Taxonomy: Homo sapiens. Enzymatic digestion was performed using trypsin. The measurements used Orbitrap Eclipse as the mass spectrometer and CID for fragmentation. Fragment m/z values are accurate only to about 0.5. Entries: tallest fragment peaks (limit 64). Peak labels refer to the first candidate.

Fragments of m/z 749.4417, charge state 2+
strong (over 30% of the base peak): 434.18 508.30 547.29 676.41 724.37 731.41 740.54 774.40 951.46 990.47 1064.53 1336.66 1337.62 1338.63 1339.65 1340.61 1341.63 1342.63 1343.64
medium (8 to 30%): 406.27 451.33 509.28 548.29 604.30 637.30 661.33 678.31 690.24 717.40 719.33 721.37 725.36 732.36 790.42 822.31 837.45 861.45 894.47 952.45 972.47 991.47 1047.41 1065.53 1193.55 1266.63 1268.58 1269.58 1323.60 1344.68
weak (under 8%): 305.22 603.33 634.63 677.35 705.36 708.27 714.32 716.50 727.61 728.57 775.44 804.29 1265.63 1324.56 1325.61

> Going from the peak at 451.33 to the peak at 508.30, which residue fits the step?
A residue mass of 57.02, that of glycine (G), matches the observed gap of 56.97.

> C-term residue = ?
K, lysine.

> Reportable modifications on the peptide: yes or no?
Yes, record a TMTpro tag on the N-terminus and a TMTpro tag on K9.

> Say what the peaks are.
- 1064.53: y8
- 951.46: y7
- 724.37: y4
- 508.30: y2
- 434.18: b1
- 990.47: b7
- 774.40: b5
- 547.29: b2
- 740.54: p-H2O²⁺
- 661.33: b4
- 894.47: y6
- 1065.53: y8 M+1
- 604.30: b3
- 861.45: b6
- 637.30: y3
- 451.33: y1
- 991.47: b7 M+1
- 952.45: y7 M+1
- 837.45: y5
- 972.47: b7-H2O
- 725.36: y4 M+1
- 406.27: a1
- 548.29: b2 M+1
- 509.28: y2 M+1
- 775.44: b5 M+1

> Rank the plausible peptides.
(+304.21)-ELGGLSEGK(+304.21) - 0.99

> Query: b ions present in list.
b1, b2, b3, b4, b5, b6 and b7.

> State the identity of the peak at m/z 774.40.
At m/z 774.40 the ion is b5, which denotes the first 5 residues (ELGGL), charge 1+.

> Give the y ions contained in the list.
y1, y2, y3, y4, y5, y6, y7 and y8.

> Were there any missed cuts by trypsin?
The peptide contains none.